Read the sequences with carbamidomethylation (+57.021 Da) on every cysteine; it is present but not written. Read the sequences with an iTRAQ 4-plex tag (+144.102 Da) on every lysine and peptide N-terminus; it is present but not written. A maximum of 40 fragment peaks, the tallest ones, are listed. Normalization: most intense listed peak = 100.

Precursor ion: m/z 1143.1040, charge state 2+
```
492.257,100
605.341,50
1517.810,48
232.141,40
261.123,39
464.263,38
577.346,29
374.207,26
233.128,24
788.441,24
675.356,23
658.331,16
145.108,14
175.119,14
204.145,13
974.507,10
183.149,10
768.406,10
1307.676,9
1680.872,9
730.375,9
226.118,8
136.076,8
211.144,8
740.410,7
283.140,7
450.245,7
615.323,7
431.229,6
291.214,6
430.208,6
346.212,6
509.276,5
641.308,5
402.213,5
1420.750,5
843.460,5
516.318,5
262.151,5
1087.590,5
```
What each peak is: y1 +R at 175.119; y4 +GFA at 450.245; y6 +PQ at 675.356; y7 +L at 788.441; y9 +GE at 974.507; y10 +L at 1087.590; y12 +YG at 1307.676; y13 +L at 1420.750; y14 +P at 1517.810; y15 +Y at 1680.872; b1 +S at 232.141; b3 +PY at 492.257; b4 +L at 605.341; b5 +Y at 768.406; y6-NH3 at 658.331; a1 at 204.145; a3 at 464.263; a4 at 577.346; a5 at 740.410; internal PL-CO at 183.149; internal PL at 211.144; internal PQ at 226.118; internal PY-CO at 233.128; internal PY at 261.123; internal PQG at 283.140; internal PYL at 374.207; internal PQGF at 430.208; internal PLYG at 431.229; imm. Y at 136.076; whole tag at 145.108
Ranked matches:
  SPYLYPLYGLGELPQGFAR (firm)
Chemical formula: C107[13C]3H161N24[15N]O28
Theoretical neutral mass: 2284.2014 Da
Matched intensity: 91%
Bonds covered: 12 of 18
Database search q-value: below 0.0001
Order not shown by the fragments: P2-Y3, Y8-G9, G11-E12, P14-Q15, G16-A18

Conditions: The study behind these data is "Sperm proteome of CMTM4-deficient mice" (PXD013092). Organism: Mus musculus. The digesting enzyme was trypsin. MS/MS acquired on Q Exactive.